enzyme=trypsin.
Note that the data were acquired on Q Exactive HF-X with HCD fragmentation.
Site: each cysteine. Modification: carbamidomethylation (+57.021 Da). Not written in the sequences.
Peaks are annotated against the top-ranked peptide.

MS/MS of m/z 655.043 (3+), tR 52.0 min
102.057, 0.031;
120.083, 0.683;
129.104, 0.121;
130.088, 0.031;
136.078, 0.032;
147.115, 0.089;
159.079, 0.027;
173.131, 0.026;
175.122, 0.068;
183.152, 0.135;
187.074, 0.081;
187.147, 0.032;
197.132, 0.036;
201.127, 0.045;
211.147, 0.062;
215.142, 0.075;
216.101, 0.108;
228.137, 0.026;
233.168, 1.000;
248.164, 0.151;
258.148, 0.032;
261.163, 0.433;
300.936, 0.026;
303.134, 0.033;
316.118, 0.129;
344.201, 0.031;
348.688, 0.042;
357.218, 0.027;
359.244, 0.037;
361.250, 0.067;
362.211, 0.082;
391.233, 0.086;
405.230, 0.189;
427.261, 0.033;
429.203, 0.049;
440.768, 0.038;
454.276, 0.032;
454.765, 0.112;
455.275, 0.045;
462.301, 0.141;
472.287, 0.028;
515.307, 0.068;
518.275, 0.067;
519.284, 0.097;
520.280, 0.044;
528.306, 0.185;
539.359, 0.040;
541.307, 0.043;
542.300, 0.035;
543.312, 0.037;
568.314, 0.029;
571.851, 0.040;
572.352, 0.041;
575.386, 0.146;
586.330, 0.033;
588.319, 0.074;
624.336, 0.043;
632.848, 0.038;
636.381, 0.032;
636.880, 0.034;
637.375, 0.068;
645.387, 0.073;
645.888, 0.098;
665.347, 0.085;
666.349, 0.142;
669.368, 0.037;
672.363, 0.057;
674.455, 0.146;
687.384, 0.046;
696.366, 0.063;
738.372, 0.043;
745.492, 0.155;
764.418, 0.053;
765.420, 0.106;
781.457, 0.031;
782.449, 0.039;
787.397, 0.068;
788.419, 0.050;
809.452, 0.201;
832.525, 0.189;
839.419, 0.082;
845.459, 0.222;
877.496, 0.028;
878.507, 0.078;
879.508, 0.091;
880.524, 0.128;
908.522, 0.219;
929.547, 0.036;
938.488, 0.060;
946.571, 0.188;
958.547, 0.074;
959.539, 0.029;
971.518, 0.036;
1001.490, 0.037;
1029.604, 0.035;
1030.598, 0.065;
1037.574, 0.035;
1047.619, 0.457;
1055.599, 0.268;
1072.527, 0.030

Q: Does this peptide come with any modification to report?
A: No, nothing to report.

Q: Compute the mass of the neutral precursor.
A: Computed: 1962.107 Da. Method: (m/z − 1.00728) × 3.

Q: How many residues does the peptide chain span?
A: 18 residues long.

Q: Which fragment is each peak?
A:
y1: 175.122
y3: 359.244
y5: 588.319
y6: 687.384
y6^2: 344.201
y8: 845.459
y9: 958.547
y10: 1055.599
y10^2: 528.306
b6: 696.366
b6^2: 348.688
b7: 809.452
b7^2: 405.230
b8: 908.522
b8^2: 454.765
a7: 781.457
a8: 880.524
internal GTV: 258.148
imm(F): 120.083

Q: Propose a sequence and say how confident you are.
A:
#1 HRPTFGLVPLGTVNDLAR (99%)
Probably mixed in: FLTNSAVLTITK (2+, m/z 654.40): y1 147.115, y2 248.164, b2 261.163, y3 361.250, b3 362.211, y4 462.301, y5 575.386, y6 674.455, y7 745.492, y8 832.525, y9 946.571, y10 1047.619